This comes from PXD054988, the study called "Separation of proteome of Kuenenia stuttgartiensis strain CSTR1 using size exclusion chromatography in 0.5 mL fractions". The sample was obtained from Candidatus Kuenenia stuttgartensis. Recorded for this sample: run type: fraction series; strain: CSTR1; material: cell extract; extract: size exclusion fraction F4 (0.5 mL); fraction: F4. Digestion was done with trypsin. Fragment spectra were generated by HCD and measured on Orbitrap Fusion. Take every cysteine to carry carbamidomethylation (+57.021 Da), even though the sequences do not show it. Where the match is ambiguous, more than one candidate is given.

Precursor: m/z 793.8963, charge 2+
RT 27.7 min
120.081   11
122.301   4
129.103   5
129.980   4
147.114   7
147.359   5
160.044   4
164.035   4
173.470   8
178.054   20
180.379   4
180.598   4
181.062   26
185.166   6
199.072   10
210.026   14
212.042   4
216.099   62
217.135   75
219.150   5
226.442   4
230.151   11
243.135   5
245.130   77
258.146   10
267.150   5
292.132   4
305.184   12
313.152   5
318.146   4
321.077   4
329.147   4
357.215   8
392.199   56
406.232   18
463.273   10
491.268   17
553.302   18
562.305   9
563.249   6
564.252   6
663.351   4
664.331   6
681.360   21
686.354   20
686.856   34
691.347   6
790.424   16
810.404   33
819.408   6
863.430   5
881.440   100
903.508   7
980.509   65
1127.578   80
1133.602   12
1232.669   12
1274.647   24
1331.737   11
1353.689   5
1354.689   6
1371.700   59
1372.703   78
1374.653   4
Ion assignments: 147.114 y1 +K | 305.184 y3 +GT | 406.232 y4 +T | 553.302 y5 +F | 681.360 y6 +Q | 810.404 y7 +E | 881.440 y8 +A | 980.509 y9 +V | 1127.578 y10 +F | 1274.647 y11 +F | 1371.700 y12 +P | 686.354 y12 2+ | 216.099 b2 +SQ | 313.152 b3 +P | 129.103 y1-H2O | 230.151 y2-H2O | 663.351 y6-H2O | 664.331 y6-NH3 | 863.430 y8-H2O | 1353.689 y12-H2O | 199.072 b2-NH3 | 217.135 int. PF-CO | 245.130 int. PF | 329.147 int. AEQ | 392.199 int. PFF | 491.268 int. PFFV | 562.305 int. PFFVA | 691.347 int. PFFVAE | 120.081 immonium F | 1354.689 y12-H2O isotope | 1372.703 y12 isotope
Candidate sequences: {"SQPFFVAEQFTGTK": "99%"}
Calculated mass: 1585.7777 Da | Precursor error: +0.2 ppm | Explained intensity: 76% | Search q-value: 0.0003 | Taxon: Kuenenia stuttgartiensis | Observed mass: 1585.778 Da